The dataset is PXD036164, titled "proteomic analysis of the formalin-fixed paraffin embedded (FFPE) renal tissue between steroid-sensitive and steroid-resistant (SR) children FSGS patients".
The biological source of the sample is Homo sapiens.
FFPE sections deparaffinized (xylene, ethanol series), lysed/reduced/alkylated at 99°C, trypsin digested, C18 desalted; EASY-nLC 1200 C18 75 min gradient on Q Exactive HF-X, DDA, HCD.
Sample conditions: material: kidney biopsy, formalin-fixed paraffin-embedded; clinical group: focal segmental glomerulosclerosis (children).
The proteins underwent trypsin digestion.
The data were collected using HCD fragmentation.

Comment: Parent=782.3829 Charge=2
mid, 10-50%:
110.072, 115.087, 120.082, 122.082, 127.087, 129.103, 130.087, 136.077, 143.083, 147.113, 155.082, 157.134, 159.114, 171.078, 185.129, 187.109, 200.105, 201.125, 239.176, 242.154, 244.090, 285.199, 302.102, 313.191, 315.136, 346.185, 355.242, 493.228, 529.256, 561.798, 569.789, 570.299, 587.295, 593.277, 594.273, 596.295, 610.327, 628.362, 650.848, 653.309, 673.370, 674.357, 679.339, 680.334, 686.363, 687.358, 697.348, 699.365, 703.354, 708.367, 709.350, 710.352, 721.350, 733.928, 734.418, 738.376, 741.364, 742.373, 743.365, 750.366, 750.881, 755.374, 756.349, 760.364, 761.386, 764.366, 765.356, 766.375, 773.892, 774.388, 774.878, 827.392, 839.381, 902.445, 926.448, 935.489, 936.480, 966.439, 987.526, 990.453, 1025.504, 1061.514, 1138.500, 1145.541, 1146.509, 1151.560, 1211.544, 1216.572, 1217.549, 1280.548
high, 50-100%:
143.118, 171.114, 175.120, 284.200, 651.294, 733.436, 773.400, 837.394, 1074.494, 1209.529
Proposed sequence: GILAAD[+57.0215]ESVGTM[+15.9949]GNR
Match probability: 0.90
Close rivals: nothing close
Modified residues: carbamidomethylation on D6 and oxidation on M12 | Monoisotopic mass: 1562.7359 Da | Precursor error: +9.8 ppm | Intensity explained: 40% | Bonds covered: 12 of 14 | Observed mass: 1562.751 Da | Order taken from the database: G1-I2, G13-N14
Fragment annotation: 143.118 [a(2)], 171.114 [b(2)], 175.120 [y(1)], 284.200 [b(3)], 346.185 [y(3)], 355.242 [b(4)], 493.228 [y(4)], 587.295 [y(6)-CH4SO], 594.273 [y(5)], 651.294 [y(6)], 686.363 [y(7)-CH4SO], 709.350 [b(7)-H2O], 750.366 [y(7)], 773.400 [y(8)-CH4SO], 837.394 [y(8)], 902.445 [y(9)-CH4SO], 966.439 [y(9)], 1074.494 [y(10)-CH4SO], 1138.500 [y(10)], 1209.529 [y(11)], 1216.572 [y(12)-CH4SO], 1280.548 [y(12)]